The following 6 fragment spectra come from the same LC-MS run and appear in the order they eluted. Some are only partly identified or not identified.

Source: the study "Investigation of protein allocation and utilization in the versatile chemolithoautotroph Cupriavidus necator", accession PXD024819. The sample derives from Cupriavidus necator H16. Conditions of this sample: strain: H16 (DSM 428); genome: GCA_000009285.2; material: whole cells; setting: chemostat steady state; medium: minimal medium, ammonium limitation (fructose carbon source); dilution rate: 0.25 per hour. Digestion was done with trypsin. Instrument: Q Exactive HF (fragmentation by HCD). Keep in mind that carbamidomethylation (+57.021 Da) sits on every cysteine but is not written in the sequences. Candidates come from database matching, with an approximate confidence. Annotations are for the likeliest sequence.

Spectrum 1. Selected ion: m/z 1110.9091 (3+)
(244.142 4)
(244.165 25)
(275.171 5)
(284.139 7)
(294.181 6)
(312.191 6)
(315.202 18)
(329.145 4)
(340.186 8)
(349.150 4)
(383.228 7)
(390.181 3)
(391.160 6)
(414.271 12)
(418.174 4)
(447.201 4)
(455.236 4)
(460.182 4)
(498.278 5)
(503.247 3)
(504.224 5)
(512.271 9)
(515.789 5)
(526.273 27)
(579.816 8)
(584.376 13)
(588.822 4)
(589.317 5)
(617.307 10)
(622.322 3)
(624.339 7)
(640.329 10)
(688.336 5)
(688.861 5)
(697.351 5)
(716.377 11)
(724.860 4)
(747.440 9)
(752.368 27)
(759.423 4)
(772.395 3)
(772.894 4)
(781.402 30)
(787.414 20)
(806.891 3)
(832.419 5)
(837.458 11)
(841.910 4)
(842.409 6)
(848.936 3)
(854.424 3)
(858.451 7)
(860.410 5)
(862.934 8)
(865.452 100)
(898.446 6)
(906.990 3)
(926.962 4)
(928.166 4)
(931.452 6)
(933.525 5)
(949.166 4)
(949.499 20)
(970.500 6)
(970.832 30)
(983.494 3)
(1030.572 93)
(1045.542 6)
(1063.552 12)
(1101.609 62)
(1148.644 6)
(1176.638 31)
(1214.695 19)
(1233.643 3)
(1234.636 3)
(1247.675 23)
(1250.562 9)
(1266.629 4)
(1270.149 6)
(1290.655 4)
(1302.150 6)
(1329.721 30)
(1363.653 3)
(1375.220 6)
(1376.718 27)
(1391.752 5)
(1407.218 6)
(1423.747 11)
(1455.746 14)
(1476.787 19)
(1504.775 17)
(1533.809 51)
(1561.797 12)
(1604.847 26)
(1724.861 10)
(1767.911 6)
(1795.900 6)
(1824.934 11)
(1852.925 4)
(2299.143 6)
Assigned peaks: 244.165: y2, 315.202: y3, 414.271: y4, 584.376: y6, 747.440: y7, 933.525: y8, 1030.572: y9, 515.789: y9(2+), 1101.609: y10, 1214.695: y11, 1329.721: y12, 1476.787: y13, 1533.809: y14, 1604.847: y15, 1767.911: y16, 1824.934: y17, 244.142: b2, 455.236: b4, 526.273: b5, 752.368: b7, 865.452: b8, 1063.552: b10, 1176.638: b11, 588.822: b11(2+), 1247.675: b12, 624.339: b12(2+), 1376.718: b13, 688.861: b13(2+), 1504.775: b14, 1561.797: b15, 781.402: b15(2+), 1724.861: b16, 862.934: b16(2+), 1795.900: b17, 898.446: b17(2+), 1852.925: b18, 926.962: b18(2+), 2299.143: b22, 1045.542: b10-H2O, 579.816: b11-H2O(2+), 772.395: b15-H2O(2+), 772.894: b15-NH3(2+), 854.424: b16-NH3(2+), 498.278: a5, 837.458: a8, 1148.644: a11, 284.139: internal PW, 294.181: internal IPT-H2O, 312.191: internal IPT, 329.145: internal AEQ, 340.186: internal PEI, 349.150: internal QGY, 383.228: internal PTIA, 391.160: internal AGFD, 447.201: internal PWY, 504.224: internal PWYG, 512.271: internal PTIAE, 617.307: internal PWYGI, 622.322: internal PNAPEI, 640.329: internal PTIAEQ, 716.377: internal PWYGIV
Ranking: {"RSPNAPEIPTIAEQGYAGFDIAPWYGIVAPK isolated at M+2": "confident, 99%"}
Modifications: none | Formula: C155H230N38O44 | Intensity explained: 79% | Organism: Cupriavidus necator | Residues whose order the peaks leave open: R1-S2, P3-N4, P6-E7, P9-T10, G26-I27, P30-K31

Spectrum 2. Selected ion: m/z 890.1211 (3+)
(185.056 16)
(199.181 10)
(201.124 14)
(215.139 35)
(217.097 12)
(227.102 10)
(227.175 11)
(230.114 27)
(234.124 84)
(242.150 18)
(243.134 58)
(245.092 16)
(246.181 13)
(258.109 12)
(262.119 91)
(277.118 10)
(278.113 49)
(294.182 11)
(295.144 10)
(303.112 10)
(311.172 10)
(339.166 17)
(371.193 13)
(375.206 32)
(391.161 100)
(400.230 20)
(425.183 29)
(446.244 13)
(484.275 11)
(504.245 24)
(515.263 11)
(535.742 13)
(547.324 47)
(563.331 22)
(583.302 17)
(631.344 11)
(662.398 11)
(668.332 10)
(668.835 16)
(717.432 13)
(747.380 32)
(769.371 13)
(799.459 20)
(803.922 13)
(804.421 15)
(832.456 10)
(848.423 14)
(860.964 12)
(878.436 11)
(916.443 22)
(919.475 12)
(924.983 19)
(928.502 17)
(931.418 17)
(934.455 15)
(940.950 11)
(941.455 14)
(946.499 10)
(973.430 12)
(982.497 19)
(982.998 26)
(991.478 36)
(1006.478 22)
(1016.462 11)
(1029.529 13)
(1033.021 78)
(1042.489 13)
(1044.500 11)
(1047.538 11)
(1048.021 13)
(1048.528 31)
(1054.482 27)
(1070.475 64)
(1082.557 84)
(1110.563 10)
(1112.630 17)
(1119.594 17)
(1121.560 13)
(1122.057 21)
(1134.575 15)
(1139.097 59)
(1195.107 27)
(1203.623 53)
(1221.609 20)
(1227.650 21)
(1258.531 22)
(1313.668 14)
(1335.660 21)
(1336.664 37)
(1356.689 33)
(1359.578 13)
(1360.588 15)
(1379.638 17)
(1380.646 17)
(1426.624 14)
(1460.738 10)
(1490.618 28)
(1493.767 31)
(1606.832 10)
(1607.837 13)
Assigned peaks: 563.331: y4, 662.398: y5, 799.459: y6, 400.230: y6(2+), 928.502: y7, 1112.630: y9, 1227.650: y10, 1356.689: y11, 747.380: y12(2+), 1606.832: y13, 803.922: y13(2+), 924.983: y15(2+), 982.497: y16(2+), 1033.021: y17(2+), 1082.557: y18(2+), 1139.097: y19(2+), 1203.623: y20(2+), 262.119: b2, 391.161: b3, 504.245: b4, 1195.107: y20-NH3(2+), 245.092: b2-NH3, 234.124: a2, 199.181: internal LL-CO, 201.124: internal VT, 215.139: internal EI-CO, 227.175: internal LL, 242.150: internal QL, 243.134: internal EI, 277.118: internal FE, 375.206: internal VFQ, 804.421: y13(2+)+i, 982.998: y16(2+)+i, 1607.837: y13+i
Ranking: {"NFEIVTDELLHEDALEHVFQLR isolated at M+1": "confident, 99%"}
Modifications: none | Formula: C120H183N31O38 | Intensity explained: 49% | Organism: Cupriavidus necator | Residues whose order the peaks leave open: N1-F2, E8-L9, A14-L15, F19-R22

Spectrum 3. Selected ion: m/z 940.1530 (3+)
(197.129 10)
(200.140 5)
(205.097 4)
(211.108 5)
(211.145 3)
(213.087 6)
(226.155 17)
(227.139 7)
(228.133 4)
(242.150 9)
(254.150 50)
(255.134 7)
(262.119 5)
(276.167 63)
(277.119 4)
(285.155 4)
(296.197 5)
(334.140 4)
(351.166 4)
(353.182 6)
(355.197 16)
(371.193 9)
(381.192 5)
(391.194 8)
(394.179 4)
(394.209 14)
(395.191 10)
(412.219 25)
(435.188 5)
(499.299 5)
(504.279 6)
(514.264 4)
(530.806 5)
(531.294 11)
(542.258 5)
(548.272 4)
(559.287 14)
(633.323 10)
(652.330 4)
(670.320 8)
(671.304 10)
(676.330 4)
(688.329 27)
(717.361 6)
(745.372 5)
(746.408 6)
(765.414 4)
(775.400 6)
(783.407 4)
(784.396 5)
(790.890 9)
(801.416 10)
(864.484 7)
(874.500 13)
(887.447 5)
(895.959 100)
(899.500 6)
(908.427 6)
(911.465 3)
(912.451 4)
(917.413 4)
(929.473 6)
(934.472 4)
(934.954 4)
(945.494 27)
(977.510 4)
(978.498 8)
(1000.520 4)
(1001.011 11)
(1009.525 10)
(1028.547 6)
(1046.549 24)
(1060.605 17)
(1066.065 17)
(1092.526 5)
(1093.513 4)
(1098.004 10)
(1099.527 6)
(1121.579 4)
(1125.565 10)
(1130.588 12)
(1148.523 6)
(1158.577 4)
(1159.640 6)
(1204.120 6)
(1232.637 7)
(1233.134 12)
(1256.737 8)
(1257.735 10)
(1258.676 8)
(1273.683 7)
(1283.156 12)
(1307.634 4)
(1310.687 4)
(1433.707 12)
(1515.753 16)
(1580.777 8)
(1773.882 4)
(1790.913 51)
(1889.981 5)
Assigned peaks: 276.167: y2, 391.194: y3, 504.279: y4, 633.323: y5, 746.408: y6, 874.500: y7, 1046.549: y9, 1159.640: y10, 1273.683: y11, 1433.707: y12, 717.361: y12(2+), 1580.777: y13, 790.890: y13(2+), 1790.913: y15, 895.959: y15(2+), 1889.981: y16, 945.494: y16(2+), 1009.525: y17(2+), 1066.065: y18(2+), 1130.588: y19(2+), 1204.120: y20(2+), 1232.637: y21(2+), 1283.156: y22(2+), 254.150: b2, 355.197: b3, 412.219: b4, 559.287: b5, 688.329: b6, 801.416: b7, 929.473: b8, 1028.547: b9, 1773.882: y15-NH3, 887.447: y15-NH3(2+), 1000.520: y17-H2O(2+), 1001.011: y17-NH3(2+), 1121.579: y19-H2O(2+), 394.209: b4-H2O, 395.191: b4-NH3, 542.258: b5-NH3, 670.320: b6-H2O, 671.304: b6-NH3, 783.407: b7-H2O, 784.396: b7-NH3, 911.465: b8-H2O, 912.451: b8-NH3, 226.155: a2, 531.294: a5, 934.472: precursor-NH3(3+), 197.129: internal VP, 200.140: internal QV-CO, 205.097: internal GF, 211.145: internal PL, 228.133: internal QV, 242.150: internal LQ, 277.119: internal FE, 285.155: internal NIG, 334.140: internal GFE, 353.182: internal ELQ-H2O, 371.193: internal ELQ, 435.188: internal TGFE, 745.372: internal PLFCNI, 1233.134: y21(2+)+i
Ranking: {"[Delta:H(2)C(2)]-INTGFELQVPLFCNIGDKIEIDTR": "likely, 75%", "anything else": "unlikely, 25%"}

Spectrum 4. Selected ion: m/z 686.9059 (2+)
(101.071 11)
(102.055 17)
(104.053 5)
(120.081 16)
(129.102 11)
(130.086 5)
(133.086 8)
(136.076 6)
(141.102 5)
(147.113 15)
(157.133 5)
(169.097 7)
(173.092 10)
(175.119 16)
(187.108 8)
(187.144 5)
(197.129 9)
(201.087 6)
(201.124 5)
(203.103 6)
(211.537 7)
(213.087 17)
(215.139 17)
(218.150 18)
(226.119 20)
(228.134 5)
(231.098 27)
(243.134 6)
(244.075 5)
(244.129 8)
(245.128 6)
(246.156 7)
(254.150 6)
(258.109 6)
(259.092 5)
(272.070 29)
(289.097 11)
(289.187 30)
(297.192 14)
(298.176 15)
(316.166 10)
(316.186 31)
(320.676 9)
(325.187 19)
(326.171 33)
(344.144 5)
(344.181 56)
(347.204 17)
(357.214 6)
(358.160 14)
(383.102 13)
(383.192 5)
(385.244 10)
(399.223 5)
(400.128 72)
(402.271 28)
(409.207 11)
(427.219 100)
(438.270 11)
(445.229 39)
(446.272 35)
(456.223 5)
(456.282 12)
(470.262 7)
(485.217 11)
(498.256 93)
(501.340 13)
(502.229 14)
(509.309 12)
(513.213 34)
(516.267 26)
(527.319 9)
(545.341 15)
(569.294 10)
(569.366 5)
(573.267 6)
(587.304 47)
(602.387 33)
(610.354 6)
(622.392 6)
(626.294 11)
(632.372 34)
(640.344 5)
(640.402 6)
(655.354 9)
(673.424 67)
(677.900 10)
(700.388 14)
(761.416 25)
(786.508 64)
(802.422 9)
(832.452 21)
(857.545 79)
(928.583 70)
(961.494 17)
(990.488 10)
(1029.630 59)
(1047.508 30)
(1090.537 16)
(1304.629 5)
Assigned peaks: 147.113: y1, 218.150: y2, 289.187: y3, 402.271: y4, 501.340: y5, 602.387: y6, 673.424: y7, 786.508: y8, 857.545: y9, 928.583: y10, 1029.630: y11, 231.098: b2, 344.181: b3, 445.229: b4, 516.267: b5, 587.304: b6, 700.388: b7, 129.102: y1-H2O, 130.086: y1-NH3, 201.124: y2-NH3, 385.244: y4-NH3, 456.282: y10-NH3(2+), 213.087: b2-H2O, 326.171: b3-H2O, 427.219: b4-H2O, 498.256: b5-H2O, 569.294: b6-H2O, 102.055: a1, 203.103: a2, 316.186: a3, 677.900: precursor-H2O(2+), 173.092: internal TA, 187.144: internal TL-CO, 197.129: internal TL-H2O, 215.139: internal TL, 226.119: internal TAA-H2O, 244.129: internal TAA, 357.214: internal LTAA
Ranking: {"[Formyl]-TTLTAAIATVLAAK": "probable, 85%", "anything else": "unlikely, 15%"}
Modifications: formylation on the N-terminus | Formula: C61H109N15O20 | Error: -0.1 ppm | Intensity explained: 59% | Organism: Cupriavidus necator | Residues whose order the peaks leave open: T1-T2

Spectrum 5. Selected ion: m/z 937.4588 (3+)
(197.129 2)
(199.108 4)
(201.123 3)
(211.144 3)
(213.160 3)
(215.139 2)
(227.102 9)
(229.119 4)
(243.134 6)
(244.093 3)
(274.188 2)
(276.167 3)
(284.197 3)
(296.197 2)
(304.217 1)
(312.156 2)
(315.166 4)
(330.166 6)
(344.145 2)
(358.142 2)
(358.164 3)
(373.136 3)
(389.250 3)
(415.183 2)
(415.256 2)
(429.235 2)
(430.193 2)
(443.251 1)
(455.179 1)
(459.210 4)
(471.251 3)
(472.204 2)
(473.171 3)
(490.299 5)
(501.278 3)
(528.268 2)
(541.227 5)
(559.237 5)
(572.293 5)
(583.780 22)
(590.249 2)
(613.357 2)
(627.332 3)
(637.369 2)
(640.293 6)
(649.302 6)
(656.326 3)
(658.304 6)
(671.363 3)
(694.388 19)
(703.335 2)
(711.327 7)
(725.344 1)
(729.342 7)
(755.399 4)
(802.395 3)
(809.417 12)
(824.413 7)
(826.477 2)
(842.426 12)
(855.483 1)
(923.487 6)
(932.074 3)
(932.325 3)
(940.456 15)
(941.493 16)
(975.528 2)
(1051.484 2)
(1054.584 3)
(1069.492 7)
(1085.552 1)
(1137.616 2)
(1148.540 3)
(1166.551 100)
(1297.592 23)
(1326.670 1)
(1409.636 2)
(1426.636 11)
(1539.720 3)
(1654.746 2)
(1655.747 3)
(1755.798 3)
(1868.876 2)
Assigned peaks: 276.167: y2, 389.250: y3, 490.299: y4, 637.369: y5, 694.388: y6, 809.417: y7, 940.456: y8, 1069.492: y9, 1166.551: y10, 583.780: y10(2+), 1297.592: y11, 649.302: y11(2+), 1426.636: y12, 1539.720: y13, 1654.746: y14, 1755.798: y15, 1868.876: y16, 315.166: b3, 430.193: b4, 559.237: b5, 658.304: b6, 729.342: b7, 842.426: b8, 941.493: b9, 1054.584: b10, 1051.484: y9-H2O, 1148.540: y10-H2O, 541.227: b5-H2O, 640.293: b6-H2O, 711.327: b7-H2O, 824.413: b8-H2O, 923.487: b9-H2O, 1137.616: b11-H2O, 197.129: internal LT-H2O, 199.108: internal PE-CO, 201.123: internal EV-CO, 213.160: internal LV, 215.139: internal LT, 227.102: internal PE, 229.119: internal EV, 243.134: internal LE, 244.093: internal QD, 284.197: internal VAL, 312.156: internal LTD-H2O, 330.166: internal LTD, 344.145: internal DEV, 358.142: internal EMP, 358.164: internal DLE, 373.136: internal QDE, 415.183: internal DEVA, 429.235: internal VLTD, 443.251: internal LTDL, 459.210: internal TDLE, 472.204: internal VQDE, 473.171: internal PEMD, 1655.747: y14+i
Ranking: {"SVQDEVALVLTDLEMPEMDGFTLTR isolated at M+1": "confident, 99%"}
Modifications: none | Formula: C121H197N29O43S2 | Intensity explained: 87% | Organism: Cupriavidus necator | Residues whose order the peaks leave open: S1-Q3, T24-R25

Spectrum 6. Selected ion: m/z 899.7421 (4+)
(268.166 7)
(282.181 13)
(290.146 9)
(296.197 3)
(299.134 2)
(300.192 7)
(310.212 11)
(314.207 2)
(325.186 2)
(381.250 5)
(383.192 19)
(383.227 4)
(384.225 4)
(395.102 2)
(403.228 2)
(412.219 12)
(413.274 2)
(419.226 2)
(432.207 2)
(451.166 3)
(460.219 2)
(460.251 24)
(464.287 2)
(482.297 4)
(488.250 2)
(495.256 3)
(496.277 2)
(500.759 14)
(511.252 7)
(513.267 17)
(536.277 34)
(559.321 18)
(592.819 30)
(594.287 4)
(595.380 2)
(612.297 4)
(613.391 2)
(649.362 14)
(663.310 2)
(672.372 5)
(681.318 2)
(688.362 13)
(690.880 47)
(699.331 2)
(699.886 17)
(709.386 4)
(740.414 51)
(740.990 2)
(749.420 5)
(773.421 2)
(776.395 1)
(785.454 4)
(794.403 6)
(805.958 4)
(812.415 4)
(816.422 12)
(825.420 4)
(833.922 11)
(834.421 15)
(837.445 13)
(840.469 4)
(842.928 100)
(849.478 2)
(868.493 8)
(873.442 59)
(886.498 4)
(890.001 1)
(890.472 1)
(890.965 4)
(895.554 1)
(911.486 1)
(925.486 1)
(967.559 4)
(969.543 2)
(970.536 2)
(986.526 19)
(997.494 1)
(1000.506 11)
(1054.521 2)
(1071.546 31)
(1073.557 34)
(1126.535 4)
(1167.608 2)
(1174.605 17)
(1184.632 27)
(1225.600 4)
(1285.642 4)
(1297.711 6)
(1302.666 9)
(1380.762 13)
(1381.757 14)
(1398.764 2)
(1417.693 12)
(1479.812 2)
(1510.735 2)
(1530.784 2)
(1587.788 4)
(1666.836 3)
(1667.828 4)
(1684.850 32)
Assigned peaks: 290.146: y2, 403.228: y3, 460.251: y4, 559.321: y5, 688.362: y6, 816.422: y7, 873.442: y8, 986.526: y9, 1073.557: y10, 1174.605: y11, 1302.666: y12, 1417.693: y13, 1530.784: y14, 1587.788: y15, 794.403: y15(2+), 1684.850: y16, 842.928: y16(2+), 299.134: b3, 412.219: b4, 513.267: b5, 709.386: b7, 837.445: b8, 1000.506: b9, 1071.546: b10, 1184.632: b11, 1297.711: b12, 1398.764: b13, 1285.642: y12-NH3, 1666.836: y16-H2O, 1667.828: y16-NH3, 833.922: y16-H2O(2+), 834.421: y16-NH3(2+), 890.472: y17-H2O(2+), 890.965: y17-NH3(2+), 495.256: b5-H2O, 1054.521: b10-NH3, 1167.608: b11-NH3, 1380.762: b13-H2O, 1479.812: b14-H2O, 384.225: a4, 268.166: internal LPG, 282.181: internal VLS-H2O, 296.197: internal LTV-H2O, 300.192: internal VLS, 310.212: internal VLP, 314.207: internal LTV, 325.186: internal PNI, 381.250: internal LPGL, 383.192: internal PGLD, 413.274: internal LSVL, 488.250: internal PVQY, 511.252: internal PGLDQ, 612.297: internal PGLDQT, 672.372: internal PVQYAI, 1381.757: b13-H2O+i
Ranking: {"SPNITPVQYAILTVLSVLPGLDQTSLGQEVGLDR isolated at M+2": "confident, 99%"}
Modifications: none | Formula: C160H265N41O52 | Intensity explained: 68% | Residues whose order the peaks leave open: S1-N3, P6-V7, V14-L18, D33-R34